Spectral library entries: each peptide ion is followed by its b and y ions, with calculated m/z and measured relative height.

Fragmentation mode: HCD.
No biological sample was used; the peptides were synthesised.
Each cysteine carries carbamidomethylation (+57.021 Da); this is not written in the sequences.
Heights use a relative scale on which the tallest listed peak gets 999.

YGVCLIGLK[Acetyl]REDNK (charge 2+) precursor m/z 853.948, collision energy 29
147.113/50 = y1 | 221.092/170 = b2 | 261.156/460 = y2 | 320.160/90 = b3 | 376.183/40 = y3 | 480.191/170 = b4
593.275/170 = b5 | 661.326/150 = y5 | 694.372/290 = y11^2 | 706.359/50 = b6 | 743.906/110 = y12^2 | 763.381/30 = b7
772.417/110 = y13^2 | 780.896/30 = b13^2 | 831.432/160 = y6 | 944.516/90 = y7 | 1001.537/999 = y8 | 1114.621/450 = y9
1202.671/30 = b10 | 1227.706/210 = y10 | 1331.714/30 = b11 | 1387.736/150 = y11 | 1446.741/280 = b12

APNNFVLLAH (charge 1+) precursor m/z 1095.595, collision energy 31
156.077/490 = y1 | 227.114/629 = y2 | 340.198/290 = y3 | 397.183/480 = b4 | 453.282/809 = y4 | 544.251/999 = b5
552.350/290 = y5 | 643.320/929 = b6 | 756.404/889 = b7 | 869.488/589 = b8 | 940.525/250 = b9

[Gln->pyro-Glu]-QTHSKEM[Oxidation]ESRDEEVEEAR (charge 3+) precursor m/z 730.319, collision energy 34
175.119/280 = y1 | 246.156/999 = y2 | 350.146/769 = b3 | 375.199/180 = y3 | 437.178/509 = b4 | 504.241/90 = y4
565.273/260 = b5 | 566.765/60 = y9^2 | 603.310/200 = y5 | 610.281/869 = y10^2 | 664.780/70 = b11^2 | 674.802/170 = y11^2
694.315/200 = b6 | 729.302/50 = b12^2 | 732.352/130 = y6 | 748.320/180 = y12^2 | 793.823/140 = b13^2 | 812.841/310 = y13^2
843.357/120 = b14^2 | 861.395/220 = y7 | 876.889/310 = y14^2 | 907.879/130 = b15^2 | 920.405/569 = y15^2 | 970.393/70 = b8
972.400/170 = b16^2 | 976.422/140 = y8

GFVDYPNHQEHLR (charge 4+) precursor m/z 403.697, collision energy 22
175.119/20 = y1 | 205.097/180 = b2 | 304.166/20 = b3 | 344.177/150 = y8^3 | 398.532/250 = y9^3 | 410.215/60 = y6^2
425.262/20 = y3 | 436.874/160 = y10^3 | 467.236/90 = y7^2 | 469.897/380 = y11^3 | 515.763/999 = y8^2 | 554.305/30 = y4
597.294/649 = y9^2 | 654.808/569 = y10^2 | 682.363/40 = y5 | 819.422/30 = y6

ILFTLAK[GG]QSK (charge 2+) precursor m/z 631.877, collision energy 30
147.113/60 = y1 | 227.175/599 = b2 | 234.145/60 = y2 | 362.203/140 = y3 | 374.244/100 = b3 | 394.735/50 = y6^2
445.259/50 = y7^2 | 475.292/90 = b4 | 518.793/280 = y8^2 | 575.335/90 = y9^2 | 588.376/20 = b5 | 604.341/240 = y4
659.413/20 = b6 | 675.378/549 = y5 | 788.462/470 = y6 | 889.510/619 = y7 | 1036.579/999 = y8 | 1149.663/110 = y9

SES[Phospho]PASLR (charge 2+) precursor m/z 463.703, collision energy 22
175.119/50 = y1 | 217.082/709 = b2 | 272.166/220 = y5^2 | 288.203/60 = y2 | 355.665/70 = y6^2 | 375.235/150 = y3
384.080/360 = b3 | 420.187/70 = y7^2 | 446.272/160 = y4 | 543.325/999 = y5 | 552.170/30 = b5 | 710.323/699 = y6

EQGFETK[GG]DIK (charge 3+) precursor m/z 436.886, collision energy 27
147.113/410 = y1 | 258.108/80 = b2 | 260.197/999 = y2 | 309.184/50 = y4^2 | 315.130/20 = b3 | 359.708/170 = y5^2
375.224/250 = y3 | 424.230/60 = y6^2 | 462.198/30 = b4 | 497.764/240 = y7^2 | 526.275/170 = y8^2 | 590.304/10 = y9^2
591.241/20 = b5 | 617.362/210 = y4 | 718.409/370 = y5 | 847.452/330 = y6 | 994.520/20 = y7

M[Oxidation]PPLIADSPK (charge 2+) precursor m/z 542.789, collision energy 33
147.113/50 = y1 | 244.166/220 = y2 | 245.095/100 = b2 | 331.198/260 = y3 | 342.148/30 = b3 | 420.745/350 = y8^2
446.225/70 = y4 | 455.232/40 = b4 | 469.271/360 = y9^2 | 517.262/270 = y5 | 568.316/30 = b5 | 630.346/410 = y6
743.430/240 = y7 | 754.380/20 = b7 | 840.483/999 = y8 | 937.535/180 = y9